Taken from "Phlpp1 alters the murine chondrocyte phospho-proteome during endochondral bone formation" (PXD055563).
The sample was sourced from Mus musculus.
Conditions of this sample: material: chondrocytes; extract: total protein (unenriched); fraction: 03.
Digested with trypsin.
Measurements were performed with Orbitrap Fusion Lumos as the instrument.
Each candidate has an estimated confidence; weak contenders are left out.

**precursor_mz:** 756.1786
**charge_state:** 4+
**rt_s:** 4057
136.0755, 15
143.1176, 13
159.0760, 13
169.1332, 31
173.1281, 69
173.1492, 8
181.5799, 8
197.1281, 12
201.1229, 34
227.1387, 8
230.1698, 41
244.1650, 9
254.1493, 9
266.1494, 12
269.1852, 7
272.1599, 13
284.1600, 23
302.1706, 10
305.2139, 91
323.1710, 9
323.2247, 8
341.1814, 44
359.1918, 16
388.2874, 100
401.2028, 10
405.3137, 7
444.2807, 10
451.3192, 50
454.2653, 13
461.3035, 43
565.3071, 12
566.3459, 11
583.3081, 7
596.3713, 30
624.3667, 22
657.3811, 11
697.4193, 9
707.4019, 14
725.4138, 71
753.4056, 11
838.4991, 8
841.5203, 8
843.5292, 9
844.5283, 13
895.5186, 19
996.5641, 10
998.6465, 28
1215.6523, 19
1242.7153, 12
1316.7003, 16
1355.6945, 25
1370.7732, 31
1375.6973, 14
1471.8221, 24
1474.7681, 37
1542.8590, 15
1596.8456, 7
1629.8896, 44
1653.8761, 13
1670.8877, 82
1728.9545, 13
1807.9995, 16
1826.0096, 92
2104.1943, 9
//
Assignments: y1 451.3192; y2 566.3459; y3 998.6465; y5 1242.7153; y6^2+ 657.3811; y7 1370.7732; y8 1471.8221; y9 1542.8590; y10 1629.8896; y11 1728.9545; y12 1826.0096; b2 201.1229; b3 302.1706; b4 359.1918; y12-18 1807.9995; b3-18 284.1600; b4-18 341.1814; b5-18 454.2653; b6-18 583.3081; a2 173.1281; LTG-18 internal 254.1493; LTG internal 272.1599; TGIE internal 401.2028; EYK(tmtpro)-18 internal 707.4019; EYK(tmtpro) internal 725.4138; IEYK(tmtpro) internal 838.4991; imm. Y 136.0755; cleaved tag 305.2139
Hits:
  SLTGIEYK(tmtpro)PVSATGAEDK(tmtpro)DK(tmtpro): confident
Modified residues: a TMTpro tag on K8, a TMTpro tag on K18 and a TMTpro tag on K20
Precursor error: +0.0 ppm
Explained intensity: 53%
Protein match: Bifunctional glutamate/proline--tRNA ligase (Eprs1, Q8CGC7)
Organism: Mus musculus
Measured neutral mass: 3020.685 Da